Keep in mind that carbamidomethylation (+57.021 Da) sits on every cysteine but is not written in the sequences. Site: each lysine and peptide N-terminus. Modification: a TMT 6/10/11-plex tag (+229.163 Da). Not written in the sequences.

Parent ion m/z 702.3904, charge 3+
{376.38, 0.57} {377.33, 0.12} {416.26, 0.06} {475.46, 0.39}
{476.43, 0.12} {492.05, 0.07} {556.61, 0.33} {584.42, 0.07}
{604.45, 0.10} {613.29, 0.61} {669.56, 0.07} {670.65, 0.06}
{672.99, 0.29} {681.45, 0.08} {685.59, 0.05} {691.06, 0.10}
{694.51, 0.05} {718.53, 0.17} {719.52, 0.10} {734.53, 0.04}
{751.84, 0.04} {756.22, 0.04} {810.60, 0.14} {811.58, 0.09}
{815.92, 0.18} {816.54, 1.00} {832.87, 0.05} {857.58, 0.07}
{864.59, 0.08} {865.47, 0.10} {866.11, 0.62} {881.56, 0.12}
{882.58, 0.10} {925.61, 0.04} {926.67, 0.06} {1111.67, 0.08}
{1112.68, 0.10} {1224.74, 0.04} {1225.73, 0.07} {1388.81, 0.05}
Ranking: {"GQ(deam)PAIIDGELYNEVK": "95%"}
Modifications: deamidation on Q2; Chemical formula: C89[13C]8H155N19[15N]2O30; Mass error: +1.7 ppm; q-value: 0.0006
Matched peaks: 376.38 -> y1, 475.46 -> y2, 604.45 -> y3, 718.53 -> y4, 881.56 -> y5, 416.26 -> b2, 584.42 -> b4, 810.60 -> b6, 925.61 -> b7, 492.05 -> b8 2+, 1111.67 -> b9, 556.61 -> b9 2+, 1224.74 -> b10, 613.29 -> b10 2+, 694.51 -> b11 2+, 815.92 -> b13 2+, 865.47 -> b14 2+, 864.59 -> y5-NH3, 685.59 -> b11-H2O 2+, 669.56 -> a5, 377.33 -> y1 isotope, 476.43 -> y2 isotope, 719.52 -> y4 isotope, 811.58 -> b6 isotope

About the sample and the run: Source species: Homo sapiens. Sample conditions: run type: fraction series; strain: Jurkat; material: cells; health: T-cell acute lymphoblastic leukemia cell line; time: 4 hours; tmt channels: vehicle (DMSO) x3, ALV1 1 µM, ALV2 1 µM; fraction: 19. Digest: trypsin. MS/MS on Orbitrap Fusion Lumos, fragmentation by CID. Fragment tolerance: 0.5 m/z.